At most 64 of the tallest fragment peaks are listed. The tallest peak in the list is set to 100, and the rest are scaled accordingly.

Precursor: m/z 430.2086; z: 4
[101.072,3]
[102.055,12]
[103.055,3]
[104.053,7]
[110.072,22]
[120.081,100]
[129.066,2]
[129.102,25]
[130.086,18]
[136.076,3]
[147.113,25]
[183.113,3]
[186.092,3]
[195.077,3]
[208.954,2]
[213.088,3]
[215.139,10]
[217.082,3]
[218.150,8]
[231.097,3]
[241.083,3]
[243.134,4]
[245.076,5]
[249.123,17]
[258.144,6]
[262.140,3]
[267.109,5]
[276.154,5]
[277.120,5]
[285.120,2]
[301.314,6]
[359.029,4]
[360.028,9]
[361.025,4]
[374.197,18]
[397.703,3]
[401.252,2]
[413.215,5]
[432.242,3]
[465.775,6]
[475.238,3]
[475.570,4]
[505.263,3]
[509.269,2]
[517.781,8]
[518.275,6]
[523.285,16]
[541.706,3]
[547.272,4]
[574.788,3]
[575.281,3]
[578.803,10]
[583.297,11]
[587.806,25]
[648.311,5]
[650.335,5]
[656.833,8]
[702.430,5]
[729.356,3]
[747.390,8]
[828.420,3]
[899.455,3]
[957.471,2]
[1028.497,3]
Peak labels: 147.113 [y1 +K], 276.154 [y2 +E], 413.215 [y3 +H], 517.781 [y8++], 583.297 [y9++ +M], 656.833 [y10++ +F], 277.120 [b2 +FE], 129.102 [y1-H2O], 130.086 [y1-NH3], 258.144 [y2-H2O], 509.269 [y8-NH3++], 574.788 [y9-NH3++], 648.311 [y10-NH3++], 249.123 [a2], 267.109 [int(HE)], 101.072 [Imm-Q], 102.055 [Imm-E], 104.053 [Imm-M], 110.072 [Imm-H], 120.081 [Imm-F]
Candidate: FEEFMTRHQVHEK
ID confidence: 0.99
Formula: C76H112N22O22S
Monoisotopic mass: 1716.8042 Da
Precursor error: +0.6 ppm
Intensity explained: 56%
Bonds covered: 7 of 12
Protein: Neurofibromin (Nf1, Q04690)
Residues: 1571-1583
Stretches of unproven order: F1-E2, T6-V10

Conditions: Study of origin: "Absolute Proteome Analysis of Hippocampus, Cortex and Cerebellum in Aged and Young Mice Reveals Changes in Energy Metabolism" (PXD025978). The sample was prepared from Mus musculus. Experimental condition: strain: C57BL/10J; extract: SDS lysate, MED FASP LysC and trypsin digest. Digest: trypsin. Precursors were fragmented using HCD; instrument: Q Exactive HF.